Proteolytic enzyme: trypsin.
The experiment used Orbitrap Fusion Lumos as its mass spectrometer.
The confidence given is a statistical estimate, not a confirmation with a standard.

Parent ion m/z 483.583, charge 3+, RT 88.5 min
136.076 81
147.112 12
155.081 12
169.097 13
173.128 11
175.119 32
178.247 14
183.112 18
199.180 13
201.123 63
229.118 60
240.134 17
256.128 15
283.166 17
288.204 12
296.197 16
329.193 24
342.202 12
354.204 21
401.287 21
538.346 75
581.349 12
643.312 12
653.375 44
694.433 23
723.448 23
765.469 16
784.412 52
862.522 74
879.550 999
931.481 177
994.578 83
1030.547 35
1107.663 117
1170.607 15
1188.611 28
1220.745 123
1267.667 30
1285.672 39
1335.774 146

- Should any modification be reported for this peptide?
  No reportable modification.

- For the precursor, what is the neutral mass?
  Subtract 1.00728 from the m/z and multiply the result by 3: 1447.727 Da.

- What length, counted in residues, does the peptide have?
  Number of residues: 12.

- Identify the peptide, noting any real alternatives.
  YPGTVFMDHILR (confidence 0.99)

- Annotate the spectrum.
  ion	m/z
y7	931.481
Y immonium	136.076
y4	538.346
y6	784.412
y5	653.375
y11	1285.672
y8	1030.547
y1	175.119
y11-H2O	1267.667
y10	1188.611
y3	401.287
internal PGT	256.128
y10-H2O	1170.607
y2	288.204

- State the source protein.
  ATP citrate synthase (g.24361, A0A1B6FS52, Cuerna arida), residues 54 to 65.